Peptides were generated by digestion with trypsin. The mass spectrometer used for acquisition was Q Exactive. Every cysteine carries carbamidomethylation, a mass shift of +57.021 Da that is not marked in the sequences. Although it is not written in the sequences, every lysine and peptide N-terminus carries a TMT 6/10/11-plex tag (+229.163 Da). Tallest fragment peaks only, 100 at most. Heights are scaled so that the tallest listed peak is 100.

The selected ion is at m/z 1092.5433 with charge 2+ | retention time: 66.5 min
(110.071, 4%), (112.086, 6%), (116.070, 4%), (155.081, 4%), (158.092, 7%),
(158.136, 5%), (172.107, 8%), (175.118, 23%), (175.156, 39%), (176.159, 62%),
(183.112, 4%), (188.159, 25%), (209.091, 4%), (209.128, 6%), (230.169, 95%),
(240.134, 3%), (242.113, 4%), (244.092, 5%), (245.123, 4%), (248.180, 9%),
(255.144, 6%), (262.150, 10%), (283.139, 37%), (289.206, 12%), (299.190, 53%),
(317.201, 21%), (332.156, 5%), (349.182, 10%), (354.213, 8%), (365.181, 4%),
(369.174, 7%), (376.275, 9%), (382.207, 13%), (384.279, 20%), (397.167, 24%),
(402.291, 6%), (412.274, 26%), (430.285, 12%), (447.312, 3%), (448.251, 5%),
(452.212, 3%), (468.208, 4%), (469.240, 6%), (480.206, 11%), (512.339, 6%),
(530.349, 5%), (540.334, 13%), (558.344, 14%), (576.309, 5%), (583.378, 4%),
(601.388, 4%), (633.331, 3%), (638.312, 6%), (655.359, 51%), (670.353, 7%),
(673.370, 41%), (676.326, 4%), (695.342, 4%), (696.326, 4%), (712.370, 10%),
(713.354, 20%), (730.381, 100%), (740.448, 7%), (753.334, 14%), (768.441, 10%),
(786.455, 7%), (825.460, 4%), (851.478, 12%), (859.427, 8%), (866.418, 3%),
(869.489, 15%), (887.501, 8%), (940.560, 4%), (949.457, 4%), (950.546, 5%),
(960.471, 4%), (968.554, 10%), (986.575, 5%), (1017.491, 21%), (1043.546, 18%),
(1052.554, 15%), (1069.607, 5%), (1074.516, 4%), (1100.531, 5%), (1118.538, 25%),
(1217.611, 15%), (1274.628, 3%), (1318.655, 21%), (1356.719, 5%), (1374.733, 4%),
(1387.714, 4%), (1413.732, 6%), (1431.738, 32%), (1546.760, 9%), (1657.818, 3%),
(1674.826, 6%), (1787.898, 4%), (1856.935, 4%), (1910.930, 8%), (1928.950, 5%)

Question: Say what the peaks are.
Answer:
175.118	y(1)
262.150	y(2)
349.182	y(3)
448.251	y(4)
576.309	y(5)
633.331	y(6)
730.381	y(7)
859.427	y(8)
960.471	y(9)
1017.491	y(10)
1118.538	y(11)
1217.611	y(12)
1318.655	y(13)
1431.738	y(14)
1546.760	y(15)
1674.826	y(16)
1787.898	y(17)
397.167	b(1)
638.312	b(3)
753.334	b(4)
866.418	b(5)
158.092	y(1)-NH3
245.123	y(2)-NH3
332.156	y(3)-NH3
712.370	y(7)-H2O
713.354	y(7)-NH3
1100.531	y(11)-H2O
1413.732	y(14)-H2O
412.274	b(2)-H3PO4
540.334	b(3)-H3PO4
655.359	b(4)-H3PO4
768.441	b(5)-H3PO4
869.489	b(6)-H3PO4
949.457	b(6)-H2O
968.554	b(7)-H3PO4
1069.607	b(8)-H3PO4
1356.719	b(11)-H3PO4
369.174	a(1)
1043.546	parent-H3PO4²⁺
155.081	int PG
244.092	int QD
283.139	int PGQ
382.207	int PGQV
469.240	int PGQVS
112.086	imm(R-NH3)
230.169	tag ion

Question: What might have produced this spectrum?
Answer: S[Phospho]IQDLTVTGTEPGQVSSR [secure, 99%]

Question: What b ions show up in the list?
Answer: b1, b3, b4 and b5.

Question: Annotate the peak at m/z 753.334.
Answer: The signal at m/z 753.334 corresponds to b(4), namely the first 4 residues (SIQD), charge 1+.